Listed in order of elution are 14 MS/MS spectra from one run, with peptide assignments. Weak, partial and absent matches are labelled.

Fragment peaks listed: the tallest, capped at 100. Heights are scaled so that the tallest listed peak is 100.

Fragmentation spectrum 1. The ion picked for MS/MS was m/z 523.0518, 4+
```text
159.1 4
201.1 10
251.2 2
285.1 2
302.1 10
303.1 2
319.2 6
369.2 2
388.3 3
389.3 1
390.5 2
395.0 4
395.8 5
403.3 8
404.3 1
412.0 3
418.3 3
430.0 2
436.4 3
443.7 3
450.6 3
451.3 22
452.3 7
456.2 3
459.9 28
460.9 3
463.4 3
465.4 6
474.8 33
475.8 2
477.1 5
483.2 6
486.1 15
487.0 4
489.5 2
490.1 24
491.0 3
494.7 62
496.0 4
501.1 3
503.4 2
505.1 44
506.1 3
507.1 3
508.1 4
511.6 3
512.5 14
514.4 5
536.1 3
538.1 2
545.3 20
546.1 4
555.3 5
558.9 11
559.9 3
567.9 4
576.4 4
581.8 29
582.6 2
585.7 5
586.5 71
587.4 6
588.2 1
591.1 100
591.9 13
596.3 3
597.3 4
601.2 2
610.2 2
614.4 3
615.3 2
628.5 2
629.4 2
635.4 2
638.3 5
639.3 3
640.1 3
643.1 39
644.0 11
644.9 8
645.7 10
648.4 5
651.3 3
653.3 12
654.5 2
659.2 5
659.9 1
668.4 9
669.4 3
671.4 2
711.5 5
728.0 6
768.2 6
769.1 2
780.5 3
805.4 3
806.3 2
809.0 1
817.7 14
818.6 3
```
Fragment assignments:
y2 319.2
y3 456.2
y4 555.3
y5 668.4
y6 805.4
y7(2+) 459.9
b5(2+) 586.5
b6(2+) 643.1
b7(3+) 474.8
b8(3+) 512.5
b9(2+) 817.7
b10(3+) 591.1
b11(3+) 653.3
y2-NH3 302.1
immonium W 159.1
y5+i 669.4
y6+i 806.3
Call: [TMTpro]-K[TMTpro]YAAELHLVHWN
Match probability: 0.99

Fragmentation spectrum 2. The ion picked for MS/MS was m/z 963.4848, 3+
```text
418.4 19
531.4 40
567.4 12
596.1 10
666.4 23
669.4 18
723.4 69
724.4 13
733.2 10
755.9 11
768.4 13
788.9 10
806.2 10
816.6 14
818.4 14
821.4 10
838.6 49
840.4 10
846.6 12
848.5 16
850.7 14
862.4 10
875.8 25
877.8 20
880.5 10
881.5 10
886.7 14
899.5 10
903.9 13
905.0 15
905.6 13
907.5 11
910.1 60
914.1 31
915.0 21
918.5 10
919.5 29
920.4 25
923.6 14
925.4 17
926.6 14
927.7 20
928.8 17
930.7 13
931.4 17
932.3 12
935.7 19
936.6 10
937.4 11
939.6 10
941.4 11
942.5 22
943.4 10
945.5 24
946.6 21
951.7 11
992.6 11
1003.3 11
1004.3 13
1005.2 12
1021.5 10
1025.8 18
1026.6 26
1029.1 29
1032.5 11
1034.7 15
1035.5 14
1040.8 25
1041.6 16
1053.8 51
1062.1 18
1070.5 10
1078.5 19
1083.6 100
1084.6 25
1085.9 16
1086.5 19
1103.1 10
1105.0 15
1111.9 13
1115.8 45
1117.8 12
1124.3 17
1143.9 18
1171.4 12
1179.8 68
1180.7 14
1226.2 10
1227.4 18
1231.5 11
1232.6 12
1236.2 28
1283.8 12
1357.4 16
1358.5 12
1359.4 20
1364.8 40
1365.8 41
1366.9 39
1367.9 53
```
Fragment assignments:
y4 666.4
y5 723.4
y6 838.6
y10(2+) 669.4
y19(2+) 1179.8
y20(2+) 1236.2
b1 418.4
b2 531.4
b6 1034.7
b16(2+) 1083.6
y5+i 724.4
Call: [TMTpro]-IIPQFMC[Carbamidomethyl]QGGDFTNHN[Deamidated]GTGGK[TMTpro]
Match probability: 0.98

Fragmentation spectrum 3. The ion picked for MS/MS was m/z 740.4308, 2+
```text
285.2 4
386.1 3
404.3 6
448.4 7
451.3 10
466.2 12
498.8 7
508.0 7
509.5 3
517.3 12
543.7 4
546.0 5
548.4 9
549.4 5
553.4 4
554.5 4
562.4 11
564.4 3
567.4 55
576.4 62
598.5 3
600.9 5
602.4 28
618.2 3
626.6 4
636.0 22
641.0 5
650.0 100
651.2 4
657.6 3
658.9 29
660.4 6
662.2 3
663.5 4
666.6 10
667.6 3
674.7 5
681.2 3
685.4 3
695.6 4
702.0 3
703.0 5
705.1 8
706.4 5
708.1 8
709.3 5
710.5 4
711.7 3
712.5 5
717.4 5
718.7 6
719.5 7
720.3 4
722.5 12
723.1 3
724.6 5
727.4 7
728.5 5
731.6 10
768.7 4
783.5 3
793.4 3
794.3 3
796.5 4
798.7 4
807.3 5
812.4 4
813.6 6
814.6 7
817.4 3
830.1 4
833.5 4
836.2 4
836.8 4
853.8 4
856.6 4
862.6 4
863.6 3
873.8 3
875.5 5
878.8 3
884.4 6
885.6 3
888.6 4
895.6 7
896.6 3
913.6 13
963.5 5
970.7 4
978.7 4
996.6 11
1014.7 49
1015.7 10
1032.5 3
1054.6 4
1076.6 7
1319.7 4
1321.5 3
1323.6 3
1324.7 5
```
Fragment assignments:
y3 466.2
y4 567.4
y8 963.5
y9 1076.6
b1 404.3
b2 517.3
b5 814.6
b6 913.6
b7 1014.7
b8(2+) 576.4
b9(2+) 650.0
b5-H2O 796.5
b6-H2O 895.6
b7-H2O 996.6
parent-H2O(2+) 731.6
b6-H2O+i 896.6
b7+i 1015.7
Call: [TMTpro]-VLPLSVTHFY
Match probability: 0.99

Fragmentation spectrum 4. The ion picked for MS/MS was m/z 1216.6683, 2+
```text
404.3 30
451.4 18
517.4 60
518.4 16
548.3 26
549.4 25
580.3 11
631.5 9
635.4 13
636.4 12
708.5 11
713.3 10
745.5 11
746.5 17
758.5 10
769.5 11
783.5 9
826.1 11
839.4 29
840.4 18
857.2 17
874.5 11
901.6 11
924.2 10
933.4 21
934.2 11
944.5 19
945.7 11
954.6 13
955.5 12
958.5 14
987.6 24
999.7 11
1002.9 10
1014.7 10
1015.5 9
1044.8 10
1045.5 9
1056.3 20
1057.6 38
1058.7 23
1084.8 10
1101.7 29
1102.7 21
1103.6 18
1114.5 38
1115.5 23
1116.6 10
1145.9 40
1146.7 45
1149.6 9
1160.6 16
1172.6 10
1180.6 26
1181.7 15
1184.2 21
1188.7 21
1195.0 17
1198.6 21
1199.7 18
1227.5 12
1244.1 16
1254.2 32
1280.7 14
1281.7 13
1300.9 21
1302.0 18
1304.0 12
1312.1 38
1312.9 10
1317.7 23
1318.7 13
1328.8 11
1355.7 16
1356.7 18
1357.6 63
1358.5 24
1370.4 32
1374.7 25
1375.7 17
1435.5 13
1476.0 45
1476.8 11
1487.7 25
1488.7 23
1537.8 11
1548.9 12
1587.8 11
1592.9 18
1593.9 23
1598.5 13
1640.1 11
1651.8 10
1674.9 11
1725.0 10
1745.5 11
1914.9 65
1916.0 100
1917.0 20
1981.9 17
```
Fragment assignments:
y1 451.4
y2 580.3
y3 708.5
y4 839.4
y5 954.6
y6 1114.5
y7 1227.5
y8 1374.7
y9 1487.7
y14 1914.9
y15(2+) 1014.7
b1 404.3
b2 517.4
b5 758.5
b7 944.5
b8 1057.6
b10 1317.7
b12 1592.9
y8-H2O 1356.7
y8-NH3 1357.6
b2+i 518.4
y4+i 840.4
b7+i 945.7
b8+i 1058.7
y6+i 1115.5
b10+i 1318.7
y8-NH3+i 1358.5
y8+i 1375.7
y9+i 1488.7
b12+i 1593.9
Call: [TMTpro]-VLPGSSVLFLC[Carbamidomethyl]DMQEK[TMTpro] isolated at M+1
Match probability: 0.99

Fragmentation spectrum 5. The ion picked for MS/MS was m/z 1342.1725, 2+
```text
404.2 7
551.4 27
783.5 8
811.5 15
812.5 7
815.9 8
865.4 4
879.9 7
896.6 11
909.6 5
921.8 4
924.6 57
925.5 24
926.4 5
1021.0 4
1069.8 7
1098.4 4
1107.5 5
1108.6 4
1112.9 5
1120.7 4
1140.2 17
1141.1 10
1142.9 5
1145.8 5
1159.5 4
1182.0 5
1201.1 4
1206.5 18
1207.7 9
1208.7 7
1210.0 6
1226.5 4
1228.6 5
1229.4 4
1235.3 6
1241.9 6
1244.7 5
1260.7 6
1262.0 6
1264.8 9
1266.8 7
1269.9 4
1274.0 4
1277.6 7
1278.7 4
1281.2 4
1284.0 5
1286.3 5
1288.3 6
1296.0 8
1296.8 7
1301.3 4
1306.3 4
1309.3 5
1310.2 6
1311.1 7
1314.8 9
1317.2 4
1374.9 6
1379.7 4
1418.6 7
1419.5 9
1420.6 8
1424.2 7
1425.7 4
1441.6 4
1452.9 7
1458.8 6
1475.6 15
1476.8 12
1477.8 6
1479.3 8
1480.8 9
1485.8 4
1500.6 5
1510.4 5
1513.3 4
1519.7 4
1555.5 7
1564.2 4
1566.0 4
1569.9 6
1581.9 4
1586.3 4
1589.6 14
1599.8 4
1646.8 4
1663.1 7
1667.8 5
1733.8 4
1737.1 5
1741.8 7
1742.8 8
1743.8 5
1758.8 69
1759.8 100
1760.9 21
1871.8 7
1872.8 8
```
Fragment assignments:
y9 1107.5
y10 1206.5
y12 1418.6
y13 1475.6
y15 1758.8
y15(2+) 879.9
y16 1871.8
y19(2+) 1140.2
b1 404.2
b2 551.4
b4 811.5
b5 924.6
b7 1207.7
b8 1264.8
y15-NH3 1741.8
b10-H2O 1458.8
a4 783.5
a5 896.6
b4+i 812.5
b5+i 925.5
b7+i 1208.7
y15-NH3+i 1742.8
y16+i 1872.8
Call: [TMTpro]-VFPYIPWGPDVNNTVC[Carbamidomethyl]TNER isolated at M+1
Match probability: 0.90

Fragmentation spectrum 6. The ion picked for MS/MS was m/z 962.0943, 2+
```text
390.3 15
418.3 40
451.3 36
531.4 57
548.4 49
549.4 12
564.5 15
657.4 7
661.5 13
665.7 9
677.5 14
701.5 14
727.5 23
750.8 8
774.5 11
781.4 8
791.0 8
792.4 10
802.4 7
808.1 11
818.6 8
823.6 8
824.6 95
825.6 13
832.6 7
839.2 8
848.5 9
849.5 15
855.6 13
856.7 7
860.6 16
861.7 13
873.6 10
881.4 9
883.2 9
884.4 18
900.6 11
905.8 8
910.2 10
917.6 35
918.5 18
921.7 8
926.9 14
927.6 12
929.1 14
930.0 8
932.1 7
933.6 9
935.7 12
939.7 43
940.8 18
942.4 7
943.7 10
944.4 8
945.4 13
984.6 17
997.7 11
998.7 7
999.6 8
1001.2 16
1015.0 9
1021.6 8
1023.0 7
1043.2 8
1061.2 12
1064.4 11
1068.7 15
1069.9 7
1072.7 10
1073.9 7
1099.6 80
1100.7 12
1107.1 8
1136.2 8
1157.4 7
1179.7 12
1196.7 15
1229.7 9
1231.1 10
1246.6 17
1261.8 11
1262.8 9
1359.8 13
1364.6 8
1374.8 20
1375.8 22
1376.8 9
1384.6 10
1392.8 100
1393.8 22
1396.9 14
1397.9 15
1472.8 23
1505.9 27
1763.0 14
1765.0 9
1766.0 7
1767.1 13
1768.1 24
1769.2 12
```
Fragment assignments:
y1 451.3
y2 564.5
y3 677.5
y4 824.6
y5 939.7
y6 1068.7
y7 1196.7
y9 1392.8
y10 1505.9
b1 418.3
b2 531.4
b4 727.5
b5 855.6
b6 984.6
b7 1099.6
b8 1246.6
b9 1359.8
b10 1472.8
y7-NH3 1179.7
y9-H2O 1374.8
y9-NH3 1375.8
b8-NH3 1229.7
a1 390.3
y4+i 825.6
b5+i 856.7
y5+i 940.8
y6+i 1069.9
b7+i 1100.7
y9-NH3+i 1376.8
y9+i 1393.8
Call: [TMTpro]-LLPVQEN[Deamidated]FLLK[TMTpro]
Match probability: 0.99

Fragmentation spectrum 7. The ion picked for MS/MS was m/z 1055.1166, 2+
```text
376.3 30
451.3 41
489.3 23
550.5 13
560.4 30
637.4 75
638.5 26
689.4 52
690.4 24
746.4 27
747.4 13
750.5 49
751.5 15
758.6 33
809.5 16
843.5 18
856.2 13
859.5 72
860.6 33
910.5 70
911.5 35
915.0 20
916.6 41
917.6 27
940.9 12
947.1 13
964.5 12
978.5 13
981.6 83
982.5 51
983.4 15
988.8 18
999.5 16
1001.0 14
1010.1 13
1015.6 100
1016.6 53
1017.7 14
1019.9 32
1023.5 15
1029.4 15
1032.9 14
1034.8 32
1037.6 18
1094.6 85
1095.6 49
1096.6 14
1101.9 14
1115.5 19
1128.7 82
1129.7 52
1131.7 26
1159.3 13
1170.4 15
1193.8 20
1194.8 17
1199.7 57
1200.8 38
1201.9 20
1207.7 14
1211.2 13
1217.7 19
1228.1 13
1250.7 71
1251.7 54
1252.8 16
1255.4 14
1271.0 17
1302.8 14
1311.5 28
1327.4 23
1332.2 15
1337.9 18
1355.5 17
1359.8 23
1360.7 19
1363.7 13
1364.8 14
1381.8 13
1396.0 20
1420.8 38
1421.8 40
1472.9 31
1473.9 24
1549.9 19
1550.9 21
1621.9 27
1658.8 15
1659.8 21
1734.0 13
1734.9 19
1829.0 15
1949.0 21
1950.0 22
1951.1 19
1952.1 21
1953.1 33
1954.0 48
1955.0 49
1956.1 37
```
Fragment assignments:
y1 451.3
y3 637.4
y4 750.5
y5 910.5
y6 981.6
y7 1094.6
y8 1193.8
y9 1250.7
y10 1363.7
y11 1420.8
y12 1549.9
y14 1734.0
b1 376.3
b2 489.3
b3 560.4
b4 689.4
b5 746.4
b6 859.5
b7 916.6
b8 1015.6
b9 1128.7
b10 1199.7
b11 1359.8
b12 1472.9
b14 1658.8
y6-NH3 964.5
y3+i 638.5
b4+i 690.4
b5+i 747.4
y4+i 751.5
b6+i 860.6
y5+i 911.5
b7+i 917.6
y6+i 982.5
b8+i 1016.6
y7+i 1095.6
b9+i 1129.7
y8+i 1194.8
b10+i 1200.8
y9+i 1251.7
b11+i 1360.7
y10+i 1364.8
y11+i 1421.8
b12+i 1473.9
y12+i 1550.9
Call: [TMTpro]-ALAEGLGVIAC[Carbamidomethyl]IGEK[TMTpro]
Match probability: 0.99

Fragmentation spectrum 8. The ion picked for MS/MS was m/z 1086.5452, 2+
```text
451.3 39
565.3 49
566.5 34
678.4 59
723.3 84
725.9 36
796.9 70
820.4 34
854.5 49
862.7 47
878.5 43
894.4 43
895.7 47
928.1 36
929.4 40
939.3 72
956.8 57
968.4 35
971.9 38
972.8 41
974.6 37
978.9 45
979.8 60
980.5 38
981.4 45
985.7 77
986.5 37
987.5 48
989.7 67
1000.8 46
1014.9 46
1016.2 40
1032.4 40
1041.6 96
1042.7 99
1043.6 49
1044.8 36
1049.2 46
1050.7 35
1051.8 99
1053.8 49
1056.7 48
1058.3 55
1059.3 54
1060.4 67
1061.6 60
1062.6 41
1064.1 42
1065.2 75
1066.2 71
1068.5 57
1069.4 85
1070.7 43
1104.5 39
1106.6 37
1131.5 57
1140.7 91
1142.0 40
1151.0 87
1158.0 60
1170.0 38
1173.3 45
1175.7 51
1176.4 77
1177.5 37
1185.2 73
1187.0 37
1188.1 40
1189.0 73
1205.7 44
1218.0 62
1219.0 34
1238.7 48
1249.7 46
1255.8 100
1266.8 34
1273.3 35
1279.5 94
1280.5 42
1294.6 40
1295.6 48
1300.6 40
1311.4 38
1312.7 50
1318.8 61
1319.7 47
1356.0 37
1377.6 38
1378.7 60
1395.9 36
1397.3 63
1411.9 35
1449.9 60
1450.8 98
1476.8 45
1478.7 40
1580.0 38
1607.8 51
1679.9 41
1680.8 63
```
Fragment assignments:
y5 565.3
y6 678.4
y8 878.5
y9 1041.6
y11 1318.8
y12 1449.9
y14 1679.9
b4 723.3
b5 854.5
b6 968.4
b7 1131.5
b8 1294.6
b11 1607.8
y11+i 1319.7
Call: [TMTpro]-GMTEMNYYTVLFGVSR
Match probability: 0.99

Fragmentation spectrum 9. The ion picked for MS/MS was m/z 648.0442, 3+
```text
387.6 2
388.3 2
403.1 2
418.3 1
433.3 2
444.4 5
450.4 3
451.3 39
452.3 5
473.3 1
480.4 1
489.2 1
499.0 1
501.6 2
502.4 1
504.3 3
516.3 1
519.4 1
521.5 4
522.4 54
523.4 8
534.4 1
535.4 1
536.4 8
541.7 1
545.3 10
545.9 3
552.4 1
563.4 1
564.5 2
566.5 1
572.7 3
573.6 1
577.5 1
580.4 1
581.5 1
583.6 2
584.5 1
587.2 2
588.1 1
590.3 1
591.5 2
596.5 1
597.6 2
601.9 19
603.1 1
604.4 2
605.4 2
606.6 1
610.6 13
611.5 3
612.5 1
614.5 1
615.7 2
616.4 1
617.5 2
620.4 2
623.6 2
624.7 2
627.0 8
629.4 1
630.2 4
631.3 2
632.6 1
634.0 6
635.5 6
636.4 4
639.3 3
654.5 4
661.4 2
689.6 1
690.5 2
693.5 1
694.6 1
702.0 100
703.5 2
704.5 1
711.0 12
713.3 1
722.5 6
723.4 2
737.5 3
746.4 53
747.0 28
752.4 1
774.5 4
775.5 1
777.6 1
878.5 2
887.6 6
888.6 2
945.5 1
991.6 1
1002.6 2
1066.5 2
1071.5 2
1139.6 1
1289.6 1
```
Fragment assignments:
y1 451.3
y2 522.4
y3 635.5
y4 722.5
b5 774.5
b6 887.6
b6(2+) 444.4
b8(2+) 545.3
b9(2+) 610.6
b10(2+) 654.5
b11(2+) 711.0
b12(2+) 746.4
y1-H2O 433.3
y2-H2O 504.3
b8-H2O(2+) 536.4
b9-H2O(2+) 601.9
b11-H2O(2+) 702.0
b12-H2O(2+) 737.5
y1+i 452.3
y2+i 523.4
y4+i 723.4
b5+i 775.5
b6+i 888.6
Call: [TMTpro]-AVDALIDSMSLAK[TMTpro]
Match probability: 0.99

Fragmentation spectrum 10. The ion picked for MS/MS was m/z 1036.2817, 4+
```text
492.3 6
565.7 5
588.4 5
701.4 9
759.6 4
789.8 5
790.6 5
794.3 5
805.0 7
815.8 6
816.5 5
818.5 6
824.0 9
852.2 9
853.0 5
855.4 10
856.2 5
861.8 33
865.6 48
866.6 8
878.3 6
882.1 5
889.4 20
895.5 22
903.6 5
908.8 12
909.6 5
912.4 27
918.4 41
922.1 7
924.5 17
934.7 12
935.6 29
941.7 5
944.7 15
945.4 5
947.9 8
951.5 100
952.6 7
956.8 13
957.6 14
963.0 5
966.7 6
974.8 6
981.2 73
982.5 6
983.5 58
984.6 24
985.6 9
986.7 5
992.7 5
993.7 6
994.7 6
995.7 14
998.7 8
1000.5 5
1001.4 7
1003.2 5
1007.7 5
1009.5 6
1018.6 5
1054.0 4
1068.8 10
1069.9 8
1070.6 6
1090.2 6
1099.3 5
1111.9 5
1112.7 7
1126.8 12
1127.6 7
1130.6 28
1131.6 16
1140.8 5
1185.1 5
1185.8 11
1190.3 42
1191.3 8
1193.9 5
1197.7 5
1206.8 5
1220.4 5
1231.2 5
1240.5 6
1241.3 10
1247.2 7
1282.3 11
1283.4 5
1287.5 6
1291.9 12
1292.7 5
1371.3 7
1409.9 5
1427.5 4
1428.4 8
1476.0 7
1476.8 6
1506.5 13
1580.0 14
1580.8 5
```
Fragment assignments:
y5 588.4
y6 701.4
y9 983.5
y10 1130.6
y18(2+) 1003.2
b5 818.5
b16(2+) 995.7
b20(2+) 1190.3
b21(2+) 1241.3
b22(2+) 1291.9
b25(2+) 1506.5
b26(2+) 1580.0
y9+i 984.6
y10+i 1131.6
Call: [TMTpro]-LTTPTYGDLN[Deamidated]HLVSATM[Oxidation]SGVTTC[Carbamidomethyl]LRFPGQLNADLR isolated at M+1
Match probability: 0.80
Not ruled out: [TMTpro]-LTTPTYGDLNHLVSATM[Oxidation]SGVTTC[Carbamidomethyl]LRFPGQ[Deamidated]LNADLR isolated at M+1 0.10

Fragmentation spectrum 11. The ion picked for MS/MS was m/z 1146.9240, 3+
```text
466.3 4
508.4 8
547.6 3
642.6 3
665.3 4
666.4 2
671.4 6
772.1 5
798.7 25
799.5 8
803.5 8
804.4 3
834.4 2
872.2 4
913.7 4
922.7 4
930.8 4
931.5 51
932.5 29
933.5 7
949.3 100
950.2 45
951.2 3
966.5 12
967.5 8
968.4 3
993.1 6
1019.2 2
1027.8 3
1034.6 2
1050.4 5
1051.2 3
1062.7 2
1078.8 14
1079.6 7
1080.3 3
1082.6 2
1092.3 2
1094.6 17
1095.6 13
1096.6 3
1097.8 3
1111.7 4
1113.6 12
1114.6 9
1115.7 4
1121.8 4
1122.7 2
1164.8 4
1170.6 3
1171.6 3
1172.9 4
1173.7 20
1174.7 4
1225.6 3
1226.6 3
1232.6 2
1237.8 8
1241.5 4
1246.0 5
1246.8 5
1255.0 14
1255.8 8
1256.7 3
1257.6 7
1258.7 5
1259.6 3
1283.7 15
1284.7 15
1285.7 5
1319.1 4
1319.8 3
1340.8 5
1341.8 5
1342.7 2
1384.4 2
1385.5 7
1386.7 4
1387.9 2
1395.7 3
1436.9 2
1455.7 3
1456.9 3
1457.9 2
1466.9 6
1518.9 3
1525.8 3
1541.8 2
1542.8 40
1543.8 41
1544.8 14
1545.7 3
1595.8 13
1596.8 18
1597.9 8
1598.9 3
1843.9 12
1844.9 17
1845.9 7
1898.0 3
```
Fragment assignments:
y2 508.4
y3 671.4
y4 834.4
y5 931.5
y6 1094.6
y7 1257.6
y10 1595.8
y10(2+) 798.7
y13(2+) 949.3
y16(2+) 1078.8
b5 803.5
b6 966.5
b7 1113.6
b8 1170.6
b9 1283.7
b10 1340.8
b11 1455.7
b12 1542.8
b15 1843.9
b20(2+) 1255.0
b5+i 804.4
y5+i 932.5
b6+i 967.5
y6+i 1095.6
b7+i 1114.6
b8+i 1171.6
y7+i 1258.7
b10+i 1341.8
b11+i 1456.9
b12+i 1543.8
b15+i 1844.9
Call: [TMTpro]-VGNVEYFGLGN[Deamidated]SPGFPLQYYPYYGK[TMTpro]
Match probability: 0.60
Not ruled out: [TMTpro]-VGN[Deamidated]VEYFGLGNSPGFPLQYYPYYGK[TMTpro] 0.15

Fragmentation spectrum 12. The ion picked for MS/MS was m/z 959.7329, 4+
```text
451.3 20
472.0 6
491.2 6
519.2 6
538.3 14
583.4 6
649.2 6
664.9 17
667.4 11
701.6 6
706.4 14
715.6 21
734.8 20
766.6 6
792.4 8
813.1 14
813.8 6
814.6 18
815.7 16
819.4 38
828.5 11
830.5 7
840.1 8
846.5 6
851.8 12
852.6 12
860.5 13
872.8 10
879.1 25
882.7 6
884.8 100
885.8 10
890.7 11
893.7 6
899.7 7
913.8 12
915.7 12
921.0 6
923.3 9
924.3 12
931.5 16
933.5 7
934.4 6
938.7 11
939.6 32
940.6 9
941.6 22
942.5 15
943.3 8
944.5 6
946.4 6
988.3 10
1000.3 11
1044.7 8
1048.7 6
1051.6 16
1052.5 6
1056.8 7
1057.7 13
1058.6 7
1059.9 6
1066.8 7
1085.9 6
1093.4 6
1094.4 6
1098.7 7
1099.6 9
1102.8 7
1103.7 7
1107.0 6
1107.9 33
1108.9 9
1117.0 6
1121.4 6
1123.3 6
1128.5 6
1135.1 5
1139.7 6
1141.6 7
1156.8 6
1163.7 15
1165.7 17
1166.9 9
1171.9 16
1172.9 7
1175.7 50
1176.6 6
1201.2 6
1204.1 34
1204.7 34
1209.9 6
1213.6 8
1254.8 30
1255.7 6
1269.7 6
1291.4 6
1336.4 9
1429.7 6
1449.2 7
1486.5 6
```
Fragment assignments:
y1 451.3
y2 538.3
y3 667.4
y4 814.6
y5 942.5
y7 1141.6
y18(2+) 1175.7
y19(2+) 1204.1
y21(2+) 1336.4
y23(2+) 1449.2
b4 792.4
b5 939.6
b7 1165.7
b8(2+) 664.9
b9 1429.7
b9(2+) 715.6
y8 or y20(2+) 1254.8
b5+i 940.6
b7+i 1166.9
Call: [TMTpro]-LTIC[Carbamidomethyl]FPEYTGPNTYEDAAAYIQAQFESK[TMTpro]
Match probability: 0.99

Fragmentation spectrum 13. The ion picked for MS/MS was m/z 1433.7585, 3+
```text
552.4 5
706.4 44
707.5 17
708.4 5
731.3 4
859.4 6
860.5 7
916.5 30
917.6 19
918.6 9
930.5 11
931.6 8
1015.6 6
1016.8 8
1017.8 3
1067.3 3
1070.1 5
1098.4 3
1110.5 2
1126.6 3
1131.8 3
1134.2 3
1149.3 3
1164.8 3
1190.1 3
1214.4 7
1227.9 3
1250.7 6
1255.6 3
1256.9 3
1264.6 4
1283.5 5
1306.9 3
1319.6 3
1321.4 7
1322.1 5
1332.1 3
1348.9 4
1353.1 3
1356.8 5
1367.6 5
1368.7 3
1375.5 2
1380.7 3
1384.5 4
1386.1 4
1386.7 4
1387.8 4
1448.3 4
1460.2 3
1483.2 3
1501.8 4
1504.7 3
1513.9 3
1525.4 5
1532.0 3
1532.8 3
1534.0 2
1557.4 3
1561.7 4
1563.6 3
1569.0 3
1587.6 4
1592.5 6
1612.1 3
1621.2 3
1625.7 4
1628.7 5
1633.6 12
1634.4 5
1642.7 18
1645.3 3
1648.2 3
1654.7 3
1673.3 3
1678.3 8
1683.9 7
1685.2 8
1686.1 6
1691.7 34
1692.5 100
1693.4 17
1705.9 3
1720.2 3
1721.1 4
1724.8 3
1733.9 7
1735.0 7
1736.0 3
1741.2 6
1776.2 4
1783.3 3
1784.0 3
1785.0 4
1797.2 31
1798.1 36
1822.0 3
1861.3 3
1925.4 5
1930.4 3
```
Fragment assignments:
y2 552.4
y4 706.4
y6 916.5
y7 1015.6
y10 1380.7
b5 859.4
b6 930.5
b8 1126.6
b9 1255.6
b13 1733.9
b27(2+) 1691.7
b26-NH3(2+) 1633.6
y4+i 707.5
y6+i 917.6
b6+i 931.6
b13+i 1735.0
Call: [TMTpro]-AQQVQAPVELYSDWLTVGHVDEFMSFVPIPGTK[TMTpro] isolated at M+2
Match probability: 0.98

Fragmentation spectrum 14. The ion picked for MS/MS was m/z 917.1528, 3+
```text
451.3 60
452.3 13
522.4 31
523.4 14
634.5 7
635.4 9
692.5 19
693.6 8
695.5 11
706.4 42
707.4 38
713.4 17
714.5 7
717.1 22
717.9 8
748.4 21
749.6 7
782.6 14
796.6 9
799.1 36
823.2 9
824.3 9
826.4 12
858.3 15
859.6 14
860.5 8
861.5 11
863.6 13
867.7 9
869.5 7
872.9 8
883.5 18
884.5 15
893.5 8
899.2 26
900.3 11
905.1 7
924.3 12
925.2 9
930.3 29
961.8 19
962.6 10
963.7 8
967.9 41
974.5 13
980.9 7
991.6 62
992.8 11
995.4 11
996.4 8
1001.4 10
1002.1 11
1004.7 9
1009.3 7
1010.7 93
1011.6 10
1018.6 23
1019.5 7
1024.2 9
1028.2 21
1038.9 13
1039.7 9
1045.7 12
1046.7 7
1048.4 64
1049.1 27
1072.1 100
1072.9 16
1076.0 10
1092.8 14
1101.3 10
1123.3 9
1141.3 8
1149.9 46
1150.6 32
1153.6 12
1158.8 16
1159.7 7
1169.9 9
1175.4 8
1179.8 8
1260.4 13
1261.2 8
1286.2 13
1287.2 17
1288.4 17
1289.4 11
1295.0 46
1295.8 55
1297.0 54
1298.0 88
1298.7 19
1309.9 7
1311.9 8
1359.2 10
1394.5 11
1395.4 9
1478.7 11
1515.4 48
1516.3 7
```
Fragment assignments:
y1 451.3
y3 695.5
y4 824.3
y7 1153.6
y10 1478.7
y11(2+) 796.6
y15(2+) 1001.4
y17(2+) 1123.3
y18(2+) 1179.8
b4 748.4
b5 861.5
b6 974.5
b7 1045.7
b8 1158.8
b12(2+) 799.1
b13(2+) 863.6
b16(2+) 1028.2
b17(2+) 1092.8
b18(2+) 1149.9
y5-H2O 893.5
b10-NH3 1311.9
y1+i 452.3
b7+i 1046.7
b8+i 1159.7
Call: [TMTpro]-SLQDIIAILGMDELSEEDK[TMTpro], carrying a sodium ion in place of a proton (+21.982 Da) at an undetermined site
Match probability: 0.40

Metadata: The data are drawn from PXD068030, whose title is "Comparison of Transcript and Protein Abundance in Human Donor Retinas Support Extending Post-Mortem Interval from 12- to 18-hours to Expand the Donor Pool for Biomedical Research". Organism: Homo sapiens. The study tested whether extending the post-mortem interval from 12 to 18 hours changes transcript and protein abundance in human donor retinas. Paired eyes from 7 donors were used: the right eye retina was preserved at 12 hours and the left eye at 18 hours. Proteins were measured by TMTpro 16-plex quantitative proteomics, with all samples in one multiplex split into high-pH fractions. Sample conditions: material: retina (macular punch inferior to fovea); mixed in multiplex: post-mortem interval 12 h and 18 h, 7 donors; fraction: high pH fraction 32% acetonitrile. The peptides come from proteins digested with trypsin. Setup: Orbitrap Eclipse, CID. Fragment m/z values are accurate only to about 0.5.